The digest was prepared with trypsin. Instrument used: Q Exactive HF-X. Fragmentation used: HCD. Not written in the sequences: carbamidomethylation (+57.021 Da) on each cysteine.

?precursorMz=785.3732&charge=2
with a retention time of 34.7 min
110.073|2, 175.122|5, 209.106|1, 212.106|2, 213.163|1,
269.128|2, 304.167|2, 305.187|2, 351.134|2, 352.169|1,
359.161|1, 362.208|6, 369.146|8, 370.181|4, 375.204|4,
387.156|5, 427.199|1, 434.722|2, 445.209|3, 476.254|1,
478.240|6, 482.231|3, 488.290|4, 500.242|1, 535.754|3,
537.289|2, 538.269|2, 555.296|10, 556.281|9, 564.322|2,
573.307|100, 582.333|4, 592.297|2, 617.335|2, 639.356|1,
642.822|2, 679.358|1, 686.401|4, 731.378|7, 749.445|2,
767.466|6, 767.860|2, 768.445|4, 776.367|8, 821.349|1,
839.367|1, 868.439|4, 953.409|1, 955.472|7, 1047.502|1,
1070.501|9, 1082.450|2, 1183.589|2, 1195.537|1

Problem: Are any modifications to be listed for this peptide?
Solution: Affirmative: cyclisation to pyroglutamate on the N-terminus.

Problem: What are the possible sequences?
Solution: (pyro)-QSSTLDSHNELAER
Certainty: 99%

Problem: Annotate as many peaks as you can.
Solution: y9 (1070.501) | b4-H2O (369.146) | precursor-H2O 2+ (776.367) | y6 (731.378) | y8 (955.472) | y8 2+ (478.240) | b4 (387.156) | y1 (175.122) | y3 (375.204) | y7 (868.439) | y4 (488.290) | y9 2+ (535.754) | b5-H2O (482.231) | y5 (617.335) | y10 2+ (592.297) | y7 2+ (434.722) | y11 2+ (642.822) | b10 (1082.450) | y2 (304.167) | y10 (1183.589) | H immonium (110.073) | b11 (1195.537) | b8 (839.367) | b5 (500.242) | b9 (953.409) | b8-H2O (821.349) | a4 (359.161)

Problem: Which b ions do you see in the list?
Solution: b4, b5, b8, b9, b10 and b11.